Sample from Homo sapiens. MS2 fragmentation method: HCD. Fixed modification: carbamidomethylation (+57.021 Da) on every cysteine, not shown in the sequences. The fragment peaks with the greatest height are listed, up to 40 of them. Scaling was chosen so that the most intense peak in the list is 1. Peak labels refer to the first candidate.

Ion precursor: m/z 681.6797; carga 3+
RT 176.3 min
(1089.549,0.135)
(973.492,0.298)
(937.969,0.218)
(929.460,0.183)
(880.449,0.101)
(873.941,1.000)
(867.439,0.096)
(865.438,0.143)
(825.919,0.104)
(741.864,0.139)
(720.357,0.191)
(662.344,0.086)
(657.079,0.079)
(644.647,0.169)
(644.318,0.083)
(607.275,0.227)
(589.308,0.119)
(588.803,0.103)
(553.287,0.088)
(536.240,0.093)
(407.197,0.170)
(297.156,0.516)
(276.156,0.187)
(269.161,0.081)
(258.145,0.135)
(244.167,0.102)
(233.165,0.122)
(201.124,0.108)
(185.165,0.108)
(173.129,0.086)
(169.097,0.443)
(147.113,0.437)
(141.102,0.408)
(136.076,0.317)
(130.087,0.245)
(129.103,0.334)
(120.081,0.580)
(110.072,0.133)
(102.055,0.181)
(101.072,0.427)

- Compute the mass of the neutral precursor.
  Neutral mass = 3 × (m/z − 1.00728) = 2042.017 Da.

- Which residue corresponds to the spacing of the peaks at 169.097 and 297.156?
  The residue matching the gap of 128.059 is glutamine (Q), residue mass 128.059.

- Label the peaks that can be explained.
  m/z 873.941: y15++
m/z 120.081: Imm-F
m/z 297.156: b3
m/z 169.097: b2
m/z 147.113: y1
m/z 101.072: Imm-Q
m/z 141.102: a2
m/z 129.103: y1-H2O
m/z 973.492: y17++
m/z 130.087: y1-NH3
m/z 607.275: y5
m/z 937.969: y16++
m/z 720.357: y6
m/z 276.156: y2
m/z 929.460: y16-NH3++
m/z 102.055: Imm-E
m/z 407.197: y3
m/z 258.145: y2-H2O
m/z 589.308: b11++ iso1
m/z 588.803: b11++
m/z 536.240: y4
m/z 553.287: b10++
m/z 662.344: b12++
m/z 269.161: a3

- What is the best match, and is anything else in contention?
  PAQPPRDLTEAFLAEMEK 99%